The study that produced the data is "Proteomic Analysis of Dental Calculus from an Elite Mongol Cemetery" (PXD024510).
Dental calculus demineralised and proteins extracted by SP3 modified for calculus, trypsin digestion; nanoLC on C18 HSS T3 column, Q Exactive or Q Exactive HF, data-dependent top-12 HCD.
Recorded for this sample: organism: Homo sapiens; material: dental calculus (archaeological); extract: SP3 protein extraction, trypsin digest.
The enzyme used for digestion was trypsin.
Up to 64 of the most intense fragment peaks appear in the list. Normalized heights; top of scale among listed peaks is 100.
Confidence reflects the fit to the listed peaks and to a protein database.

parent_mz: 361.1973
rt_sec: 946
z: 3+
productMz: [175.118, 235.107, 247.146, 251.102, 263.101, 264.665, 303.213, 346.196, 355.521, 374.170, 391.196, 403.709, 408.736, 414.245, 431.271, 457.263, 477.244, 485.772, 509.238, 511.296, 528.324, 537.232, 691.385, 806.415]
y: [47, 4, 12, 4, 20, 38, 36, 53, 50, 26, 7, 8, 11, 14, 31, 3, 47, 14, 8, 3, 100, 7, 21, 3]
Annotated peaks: {"y1": 175.118, "y2": 303.213, "y3": 431.271, "y4": 528.324, "y4++": 264.665, "y5": 691.385, "y5++": 346.196, "y6": 806.415, "y6++": 403.709, "y7++": 477.244, "b3": 391.196, "y3-NH3": 414.245, "y4-NH3": 511.296, "b3-NH3": 374.170, "b4-NH3": 537.232, "precursor-NH3+++": 355.521, "internal FD-CO": 235.107, "internal FD": 263.101}
Rank 1: KFDYPQKR [99%]
Molecular formula: C50H76N14O13; Precursor error: -1.4 ppm; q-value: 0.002; Precursor neutral mass: 1080.570 Da